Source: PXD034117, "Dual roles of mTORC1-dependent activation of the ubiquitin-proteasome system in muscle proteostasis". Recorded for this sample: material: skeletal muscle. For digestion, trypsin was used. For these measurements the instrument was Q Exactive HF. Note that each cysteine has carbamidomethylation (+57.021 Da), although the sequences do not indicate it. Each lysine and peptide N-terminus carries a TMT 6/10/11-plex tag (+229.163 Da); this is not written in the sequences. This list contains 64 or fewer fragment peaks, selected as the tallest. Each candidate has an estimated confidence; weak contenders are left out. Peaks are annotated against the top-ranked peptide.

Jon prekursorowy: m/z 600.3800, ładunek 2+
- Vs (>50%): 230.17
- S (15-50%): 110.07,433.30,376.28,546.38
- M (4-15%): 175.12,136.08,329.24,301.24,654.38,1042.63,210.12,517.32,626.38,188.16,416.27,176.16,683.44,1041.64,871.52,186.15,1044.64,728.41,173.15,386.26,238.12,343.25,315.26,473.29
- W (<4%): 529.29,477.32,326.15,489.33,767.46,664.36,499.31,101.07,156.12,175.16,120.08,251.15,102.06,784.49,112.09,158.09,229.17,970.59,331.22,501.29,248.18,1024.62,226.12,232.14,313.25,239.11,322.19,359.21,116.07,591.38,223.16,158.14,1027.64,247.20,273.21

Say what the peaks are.
110.07: imm(H) | 230.17: tag ion | 301.24: a1+ | 326.15: int. STH | 329.24: b1+ | 376.28: y1+ | 416.27: b2+ | 433.30: y2+ | 489.33: a3+ | 499.31: b3-H2O+ | 517.32: b3+ | 546.38: y3+ | 591.38: parent-H2O++ | 626.38: a4+ | 654.38: b4+ | 683.44: y4+ | 767.46: b5+ | 784.49: y5+ | 871.52: y6+

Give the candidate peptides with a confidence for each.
{"VSTHLGK": "99%"}